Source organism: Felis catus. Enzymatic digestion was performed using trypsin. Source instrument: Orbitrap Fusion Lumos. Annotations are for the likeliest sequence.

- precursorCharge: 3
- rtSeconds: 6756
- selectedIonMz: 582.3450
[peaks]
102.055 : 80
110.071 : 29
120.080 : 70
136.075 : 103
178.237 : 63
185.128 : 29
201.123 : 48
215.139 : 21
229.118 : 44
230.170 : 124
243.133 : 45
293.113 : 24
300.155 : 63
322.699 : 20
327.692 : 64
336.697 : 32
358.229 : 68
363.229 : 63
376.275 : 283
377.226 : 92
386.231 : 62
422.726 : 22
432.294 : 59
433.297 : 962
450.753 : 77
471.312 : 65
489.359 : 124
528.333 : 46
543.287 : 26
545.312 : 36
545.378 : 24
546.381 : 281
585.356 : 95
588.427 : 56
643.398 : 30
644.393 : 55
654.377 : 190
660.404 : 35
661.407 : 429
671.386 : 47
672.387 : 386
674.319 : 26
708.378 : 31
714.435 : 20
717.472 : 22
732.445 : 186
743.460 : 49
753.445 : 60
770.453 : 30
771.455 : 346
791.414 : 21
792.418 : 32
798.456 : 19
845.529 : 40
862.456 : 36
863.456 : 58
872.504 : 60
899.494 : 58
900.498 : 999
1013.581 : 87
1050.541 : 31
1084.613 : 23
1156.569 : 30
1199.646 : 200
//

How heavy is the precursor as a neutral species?
Subtract 1.00728 from the m/z and multiply the result by 3: 1744.013 Da.

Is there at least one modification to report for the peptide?
Yes, specifically a TMT 6/10/11-plex tag on the N-terminus and a TMT 6/10/11-plex tag on K13.

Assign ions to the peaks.
y1	376.275
y2	433.297
y3	546.381
y4	661.407
y5	732.445
y6	845.529
b1	358.229
b2	471.312
b3	528.333
b4	585.356
b5	672.387
b6	771.455
b7	900.498
b8	1013.581
b9	1084.613
b10	1199.646
y4-H2O	643.398
y5-H2O	714.435
b5-H2O	654.377
b6-H2O	753.445
a5	644.393
a6	743.460
a7	872.504
int(LA)	185.128
int(VE-CO)	201.123
int(EL-CO)	215.139
int(VE)	229.118
int(EL)	243.133
int(LAD)	300.155
immonium E	102.055
intact tag	230.170

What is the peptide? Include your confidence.
1. [TMT6plex]-QLGGSVELADIGK[TMT6plex], very strong, 99%